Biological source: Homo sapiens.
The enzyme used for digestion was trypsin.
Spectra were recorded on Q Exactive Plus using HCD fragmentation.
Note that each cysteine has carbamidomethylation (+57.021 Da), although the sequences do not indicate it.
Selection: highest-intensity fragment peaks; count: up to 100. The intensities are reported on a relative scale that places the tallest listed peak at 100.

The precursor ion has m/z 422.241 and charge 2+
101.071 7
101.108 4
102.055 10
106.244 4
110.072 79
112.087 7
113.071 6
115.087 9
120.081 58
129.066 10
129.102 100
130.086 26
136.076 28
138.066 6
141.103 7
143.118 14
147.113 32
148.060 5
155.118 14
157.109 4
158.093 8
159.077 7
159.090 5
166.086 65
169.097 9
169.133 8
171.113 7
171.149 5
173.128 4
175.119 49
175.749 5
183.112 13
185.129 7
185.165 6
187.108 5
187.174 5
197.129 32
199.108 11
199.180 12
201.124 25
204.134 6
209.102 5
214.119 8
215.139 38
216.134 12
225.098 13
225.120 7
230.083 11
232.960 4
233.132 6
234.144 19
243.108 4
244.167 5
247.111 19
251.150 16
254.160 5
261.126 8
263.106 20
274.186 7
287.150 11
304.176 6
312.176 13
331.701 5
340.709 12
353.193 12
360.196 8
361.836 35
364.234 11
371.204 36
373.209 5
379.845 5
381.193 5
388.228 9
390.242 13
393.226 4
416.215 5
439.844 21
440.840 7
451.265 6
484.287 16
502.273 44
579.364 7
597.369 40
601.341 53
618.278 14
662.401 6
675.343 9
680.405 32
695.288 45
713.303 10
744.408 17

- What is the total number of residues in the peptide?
  7 amino acid residues.

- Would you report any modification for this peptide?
  Yes, it has oxidation on M2.

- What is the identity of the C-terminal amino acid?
  K (lysine).

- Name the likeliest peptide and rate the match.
    VM[Oxidation]LLHSK 99%

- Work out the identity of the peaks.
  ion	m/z
Imm-K	101.108
Imm-H	110.072
y1-H2O	129.102
y1-NH3	130.086
y1	147.113
b2-CH4SO	183.112
y2-H2O	216.134
y2	234.144
b2	247.111
y3-H2O	353.193
b3	360.196
int LLH	364.234
y3	371.204
prec-CH4SO 2+	390.242
int LLHS	451.265
y4	484.287
y5-H2O	579.364
y5	597.369
y6-CH4SO	680.405
y6	744.408

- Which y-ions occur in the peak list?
  y1, y2, y3, y4, y5 and y6.

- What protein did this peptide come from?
  Small conductance calcium-activated potassium channel protein 1 (KCNN1, Q92952), residues 244 to 250; the same sequence is also encoded elsewhere (other genes: 2).

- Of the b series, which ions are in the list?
  b2 and b3.